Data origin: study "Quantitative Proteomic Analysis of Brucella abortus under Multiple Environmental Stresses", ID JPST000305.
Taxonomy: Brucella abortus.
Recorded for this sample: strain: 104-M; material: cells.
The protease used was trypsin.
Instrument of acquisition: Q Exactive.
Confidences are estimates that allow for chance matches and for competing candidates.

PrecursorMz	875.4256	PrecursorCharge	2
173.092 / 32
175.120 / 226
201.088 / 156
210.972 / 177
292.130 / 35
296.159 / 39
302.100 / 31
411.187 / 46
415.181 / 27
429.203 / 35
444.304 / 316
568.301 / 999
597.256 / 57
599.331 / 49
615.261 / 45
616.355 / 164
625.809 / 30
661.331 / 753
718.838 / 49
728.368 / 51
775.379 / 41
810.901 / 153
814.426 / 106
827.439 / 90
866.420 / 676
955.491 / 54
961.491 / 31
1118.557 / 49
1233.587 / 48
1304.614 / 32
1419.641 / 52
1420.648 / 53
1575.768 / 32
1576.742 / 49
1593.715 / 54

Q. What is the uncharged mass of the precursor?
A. The expression (m/z − 1.00728) × 2 evaluates to 1748.837 Da.

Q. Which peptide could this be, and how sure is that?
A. EAIDADYQVEGDLRR
ID confidence: firm, 99%

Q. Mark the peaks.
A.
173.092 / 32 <a2>
175.120 / 226 <y1>
201.088 / 156 <b2>
210.972 / 177 <unknown>
292.130 / 35 <YQ internal>
296.159 / 39 <b3-18>
302.100 / 31 <DAD internal>
411.187 / 46 <b4-18>
415.181 / 27 <IDAD internal>
429.203 / 35 <b4>
444.304 / 316 <y3>
568.301 / 999 <y9^2>
597.256 / 57 <b6-18>
599.331 / 49 <y5-17>
615.261 / 45 <b6>
616.355 / 164 <y5>
625.809 / 30 <y10^2>
661.331 / 753 <y11^2>
718.838 / 49 <y12^2>
728.368 / 51 <y6-17>
775.379 / 41 <y13^2>
810.901 / 153 <y14^2>
814.426 / 106 <unknown>
827.439 / 90 <y7-17>
866.420 / 676 <prec-18^2>
955.491 / 54 <y8-17>
961.491 / 31 <unknown>
1118.557 / 49 <y9-17>
1233.587 / 48 <y10-17>
1304.614 / 32 <y11-17>
1419.641 / 52 <b13>
1420.648 / 53 <b13 13C>
1575.768 / 32 <unknown>
1576.742 / 49 <unknown>
1593.715 / 54 <unknown>

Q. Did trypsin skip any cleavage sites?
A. Cleavage was missed after R14, for a total of 1.

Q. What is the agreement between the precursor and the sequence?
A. The theoretical value, m/z 875.4237, yields a relative error of +2.1 ppm.

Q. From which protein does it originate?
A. Small ribosomal subunit protein uS13 (rpsM, Q57CT0), residues 58 to 72.

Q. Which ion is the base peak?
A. The peak at m/z 568.301 is the ion y9^2, which here means the last 9 residues (YQVEGDLRR), charge 2+.